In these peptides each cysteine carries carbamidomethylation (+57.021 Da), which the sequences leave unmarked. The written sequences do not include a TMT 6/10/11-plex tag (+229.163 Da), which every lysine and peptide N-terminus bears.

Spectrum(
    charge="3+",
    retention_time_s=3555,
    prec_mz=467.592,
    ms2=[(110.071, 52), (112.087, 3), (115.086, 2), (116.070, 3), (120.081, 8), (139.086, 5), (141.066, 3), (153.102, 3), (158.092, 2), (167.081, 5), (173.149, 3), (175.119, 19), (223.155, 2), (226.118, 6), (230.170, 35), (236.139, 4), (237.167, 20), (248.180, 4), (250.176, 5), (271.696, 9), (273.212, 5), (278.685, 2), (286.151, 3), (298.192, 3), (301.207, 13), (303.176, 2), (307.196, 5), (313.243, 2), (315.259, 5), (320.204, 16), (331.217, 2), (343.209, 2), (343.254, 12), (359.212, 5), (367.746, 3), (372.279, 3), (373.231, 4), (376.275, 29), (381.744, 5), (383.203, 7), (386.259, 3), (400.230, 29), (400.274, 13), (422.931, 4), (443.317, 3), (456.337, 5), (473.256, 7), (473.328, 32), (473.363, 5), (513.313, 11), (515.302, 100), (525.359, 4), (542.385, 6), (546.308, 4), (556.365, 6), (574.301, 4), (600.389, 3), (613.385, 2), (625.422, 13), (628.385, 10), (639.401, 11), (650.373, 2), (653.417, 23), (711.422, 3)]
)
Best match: LLS[Phospho]QHLPQR (confidence 0.99)
PTMs: phosphorylation on S3
Molecular formula: C56[13C]4H103N17[15N]O18P
Precursor neutral mass: 1399.754 Da
Order taken from the database: S3-Q4
Fragment assignments:
imm H 110.071
imm R-NH3 112.087
y1-NH3 158.092
y1 175.119
tag ion 230.170
y2-NH3 286.151
y2 303.176
a1 315.259
b1 343.254
y3-NH3 383.203
y3 400.230
b2 456.337
y4 513.313
b3-H3PO4 525.359
y5 650.373
b4-H3PO4 653.417

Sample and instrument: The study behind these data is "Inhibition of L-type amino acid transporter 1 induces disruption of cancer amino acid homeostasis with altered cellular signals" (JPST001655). The biological source of the sample is Homo sapiens. The sample: material: biliary tract cancer cells; strain: KKU-100; time: 15 min; extract: Fe(III)-IMAC phosphopeptide enrichment. Protease: trypsin. Source instrument: Q Exactive.